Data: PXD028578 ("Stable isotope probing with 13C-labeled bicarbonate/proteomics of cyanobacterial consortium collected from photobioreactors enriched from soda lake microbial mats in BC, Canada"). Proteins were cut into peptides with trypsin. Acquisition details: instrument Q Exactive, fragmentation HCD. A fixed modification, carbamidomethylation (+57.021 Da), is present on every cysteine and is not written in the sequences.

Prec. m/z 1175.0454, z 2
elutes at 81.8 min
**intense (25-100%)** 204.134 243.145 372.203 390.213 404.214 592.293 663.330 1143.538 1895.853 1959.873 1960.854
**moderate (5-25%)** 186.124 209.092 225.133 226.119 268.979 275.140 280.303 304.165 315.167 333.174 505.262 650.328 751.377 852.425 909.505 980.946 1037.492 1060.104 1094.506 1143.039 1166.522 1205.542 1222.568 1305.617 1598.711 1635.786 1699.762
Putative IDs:
  NKFPYTTQM[+15.9949]QGPNYASTAEGK: 0.99
Elemental formula: C102H153N27O35S
Intensity explained: 74%
Cleavages seen: 14 of 20
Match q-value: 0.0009
Neutral mass: 2348.076 Da
Cleavage: one end was not made by the enzyme
Order not shown by the fragments: N1-K2, P4-Y5, Q8-M9, P12-Y14, G20-K21
Annotated peaks:
- b3, 390.213
- b2, 243.145
- y6, 592.293
- y18, 1959.873
- y2, 204.134
- b3-H2O, 372.203
- y7, 663.330
- y4, 404.214
- b2-NH3, 226.119
- y11, 1094.506
- y10, 1037.492
- y5, 505.262
- precursor-NH3^2, 1166.522
- y3-H2O, 315.167
- y12, 1222.568
- b7, 852.425
- b6, 751.377
- precursor-CH4SO^2, 1143.039
- b5, 650.328
- y16, 1699.762
- y3, 333.174
- y12-NH3, 1205.542
- y15, 1598.711
- b2-H2O, 225.133
- y2-H2O, 186.124